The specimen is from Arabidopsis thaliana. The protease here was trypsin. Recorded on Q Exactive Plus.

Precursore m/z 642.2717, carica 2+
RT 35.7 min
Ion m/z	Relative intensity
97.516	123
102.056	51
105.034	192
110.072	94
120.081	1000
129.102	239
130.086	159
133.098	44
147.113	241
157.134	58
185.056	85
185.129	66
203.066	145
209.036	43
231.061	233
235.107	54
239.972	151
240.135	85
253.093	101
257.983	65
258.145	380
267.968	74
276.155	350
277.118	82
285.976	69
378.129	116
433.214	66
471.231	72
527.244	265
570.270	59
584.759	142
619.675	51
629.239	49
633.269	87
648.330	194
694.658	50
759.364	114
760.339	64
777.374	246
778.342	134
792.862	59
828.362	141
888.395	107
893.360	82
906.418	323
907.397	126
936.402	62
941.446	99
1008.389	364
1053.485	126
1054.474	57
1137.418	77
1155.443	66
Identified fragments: 102.056 (immonium E) | 120.081 (immonium F) | 129.102 (y1-H2O) | 130.086 (y1-NH3) | 147.113 (y1) | 203.066 (a2) | 231.061 (b2) | 258.145 (y2-H2O) | 276.155 (y2) | 277.118 (int(FE)) | 378.129 (b3) | 527.244 (y8^2) | 584.759 (y9^2) | 633.269 (prec-H2O^2) | 648.330 (y5) | 759.364 (y6-H2O) | 760.339 (y6-NH3) | 777.374 (y6) | 893.360 (b7) | 906.418 (y7) | 1008.389 (b8) | 1053.485 (y8)
Likeliest peptide: DDFEETRDEK
Probability: 99%
Modifications: none
Formula: C52H78N14O24
Intensity explained: 66%
Bonds covered: 8 of 9
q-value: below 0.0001
Precursor neutral mass: 1282.529 Da